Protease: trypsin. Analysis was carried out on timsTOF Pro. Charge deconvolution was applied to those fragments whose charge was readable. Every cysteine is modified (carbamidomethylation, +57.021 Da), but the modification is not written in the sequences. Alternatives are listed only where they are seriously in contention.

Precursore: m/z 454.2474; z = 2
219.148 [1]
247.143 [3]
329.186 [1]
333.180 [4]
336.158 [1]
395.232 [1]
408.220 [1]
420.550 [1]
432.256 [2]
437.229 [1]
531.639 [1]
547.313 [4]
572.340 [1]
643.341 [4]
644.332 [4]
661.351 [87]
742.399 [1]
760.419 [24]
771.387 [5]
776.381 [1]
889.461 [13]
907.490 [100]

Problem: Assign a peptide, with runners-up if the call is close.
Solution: FVNK[+86.0368]GEK
Estimated confidence: probable, 90%
Other candidates: none in contention

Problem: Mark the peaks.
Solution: 219.148 a2, 247.143 b2, 333.180 y3, 547.313 y4, 643.341 y5-H2O, 644.332 y5-NH3, 661.351 y5, 742.399 y6-H2O, 760.419 y6, 907.490 prec